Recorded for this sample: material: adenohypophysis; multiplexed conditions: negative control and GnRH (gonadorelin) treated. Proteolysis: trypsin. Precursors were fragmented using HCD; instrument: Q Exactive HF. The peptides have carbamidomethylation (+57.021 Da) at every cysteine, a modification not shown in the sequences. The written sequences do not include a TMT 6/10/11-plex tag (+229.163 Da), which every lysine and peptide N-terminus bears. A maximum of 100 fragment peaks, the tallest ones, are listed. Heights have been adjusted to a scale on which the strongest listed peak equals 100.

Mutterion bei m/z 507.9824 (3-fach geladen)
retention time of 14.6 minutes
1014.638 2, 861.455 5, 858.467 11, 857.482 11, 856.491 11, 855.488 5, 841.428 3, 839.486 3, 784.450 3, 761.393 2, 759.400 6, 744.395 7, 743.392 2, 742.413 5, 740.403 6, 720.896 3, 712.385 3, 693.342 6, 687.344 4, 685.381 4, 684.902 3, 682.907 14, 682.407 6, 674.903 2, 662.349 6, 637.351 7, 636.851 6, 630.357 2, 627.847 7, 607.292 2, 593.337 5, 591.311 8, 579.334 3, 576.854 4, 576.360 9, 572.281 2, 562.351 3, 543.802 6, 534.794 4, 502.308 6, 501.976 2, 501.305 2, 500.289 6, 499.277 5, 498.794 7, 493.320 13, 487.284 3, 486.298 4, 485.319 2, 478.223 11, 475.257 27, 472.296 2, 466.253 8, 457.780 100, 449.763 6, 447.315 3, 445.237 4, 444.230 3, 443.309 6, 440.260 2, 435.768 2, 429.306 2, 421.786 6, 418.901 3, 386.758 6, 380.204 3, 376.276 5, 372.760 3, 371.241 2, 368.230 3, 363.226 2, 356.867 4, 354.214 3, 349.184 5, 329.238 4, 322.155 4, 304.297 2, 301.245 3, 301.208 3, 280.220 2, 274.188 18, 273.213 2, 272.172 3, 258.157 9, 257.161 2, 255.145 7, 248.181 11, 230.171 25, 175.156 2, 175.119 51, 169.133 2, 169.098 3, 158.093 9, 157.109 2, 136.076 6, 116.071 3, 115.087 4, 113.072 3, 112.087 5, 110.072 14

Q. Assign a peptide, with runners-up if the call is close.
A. KNAIEHPVR
Confidence in the match: 0.99

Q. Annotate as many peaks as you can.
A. {"175.119": "y1", "230.171": "cleaved tag", "274.188": "y2", "110.072": "imm H", "576.360": "b6++", "158.093": "y1-NH3", "637.351": "y5", "502.308": "precursor-NH3+++", "386.758": "b3++", "112.087": "imm R-NH3", "354.214": "y3-NH3", "371.241": "y3", "257.161": "y2-NH3", "157.109": "y1-H2O", "501.976": "precursor-H2O+++", "1014.638": "b5"}

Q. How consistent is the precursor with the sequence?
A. The calculated m/z is 507.9804, so the error is +4.0 ppm.

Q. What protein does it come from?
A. Transmembrane 9 superfamily member 2 (Tm9sf2, Q66HG5), residues 495 to 503.